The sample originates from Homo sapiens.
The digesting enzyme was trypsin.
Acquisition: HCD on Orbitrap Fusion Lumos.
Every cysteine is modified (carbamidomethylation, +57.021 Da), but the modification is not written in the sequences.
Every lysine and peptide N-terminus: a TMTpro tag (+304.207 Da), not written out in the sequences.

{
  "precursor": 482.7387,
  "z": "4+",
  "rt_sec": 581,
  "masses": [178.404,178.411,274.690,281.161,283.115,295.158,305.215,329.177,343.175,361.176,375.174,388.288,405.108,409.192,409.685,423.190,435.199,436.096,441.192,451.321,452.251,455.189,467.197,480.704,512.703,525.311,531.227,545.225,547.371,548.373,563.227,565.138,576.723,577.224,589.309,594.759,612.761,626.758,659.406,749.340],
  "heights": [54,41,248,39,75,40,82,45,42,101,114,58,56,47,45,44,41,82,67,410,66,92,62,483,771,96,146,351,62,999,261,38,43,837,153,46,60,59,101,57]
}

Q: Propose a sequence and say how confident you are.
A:
1. M[+15.9949]HCCDEVQPK (prob. 99%)

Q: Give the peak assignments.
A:
274.690  y2 2+
295.158  b2 2+
305.215  intact tag
375.174  b3 2+
405.108  int CDE
436.096  int CCD
451.321  y1
452.251  b1
455.189  b4 2+
512.703  b5 2+
525.311  b2-CH4SO
548.373  y2
565.138  int CCDE
577.224  b6 2+
589.309  b2
626.758  b7 2+
659.406  y3-NH3
749.340  b3

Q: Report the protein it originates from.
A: DNA replication licensing factor MCM6 (MCM6, Q14566), residues 634 to 643.

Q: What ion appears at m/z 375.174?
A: The peak at m/z 375.174 belongs to b3 2+, i.e. the first 3 residues (MHC), charge 2+.